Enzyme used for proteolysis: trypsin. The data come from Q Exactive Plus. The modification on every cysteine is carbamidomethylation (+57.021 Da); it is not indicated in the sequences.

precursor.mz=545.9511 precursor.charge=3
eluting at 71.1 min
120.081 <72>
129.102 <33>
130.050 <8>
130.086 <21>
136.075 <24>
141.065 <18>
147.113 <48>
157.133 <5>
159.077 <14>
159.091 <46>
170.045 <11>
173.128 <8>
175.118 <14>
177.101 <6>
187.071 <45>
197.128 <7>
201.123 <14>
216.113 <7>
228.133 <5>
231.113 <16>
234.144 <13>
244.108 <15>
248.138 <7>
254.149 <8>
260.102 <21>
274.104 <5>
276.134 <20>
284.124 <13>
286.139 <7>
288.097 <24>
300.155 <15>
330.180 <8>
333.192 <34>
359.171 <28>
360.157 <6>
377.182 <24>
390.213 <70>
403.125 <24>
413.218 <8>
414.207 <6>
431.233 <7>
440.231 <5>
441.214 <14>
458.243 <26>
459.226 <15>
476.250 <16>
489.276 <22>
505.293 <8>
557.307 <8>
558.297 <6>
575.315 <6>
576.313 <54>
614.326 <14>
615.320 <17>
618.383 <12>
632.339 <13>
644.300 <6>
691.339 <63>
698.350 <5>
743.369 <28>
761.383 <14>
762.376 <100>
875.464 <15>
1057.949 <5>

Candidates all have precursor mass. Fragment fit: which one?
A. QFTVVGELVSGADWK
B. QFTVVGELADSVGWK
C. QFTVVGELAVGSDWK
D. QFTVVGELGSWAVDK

It is B, QFTVVGELADSVGWK. Matched b and y fragment ions: 10 for A, 14 for B, 11 for C and 9 for D.

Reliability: 99%
Fragment ions: 762.376 y7, 120.081 immonium F, 390.213 y3, 691.339 y6, 576.313 y5, 147.113 y1, 159.091 immonium W, 187.071 int. GE, 333.192 y2, 129.102 y1-H2O, 743.369 b7-H2O, 359.171 b3-H2O, 458.243 b4-H2O, 377.182 b3, 489.276 y4, 130.086 y1-NH3, 276.134 b2, 615.320 b6-NH3, 476.250 b4, 244.108 int. GW, 300.155 int. GEL, 459.226 b4-NH3, 875.464 y8, 159.077 int. GE-CO, 201.123 int. TV, 761.383 b7, 614.326 b6-H2O, 632.339 b6, 557.307 b5-H2O, 173.128 int. TV-CO, 286.139 int. VGE, 248.138 a2, 216.113 int. GW-CO, 360.157 b3-NH3, 575.315 b5, 558.297 b5-NH3, 274.104 int. ADS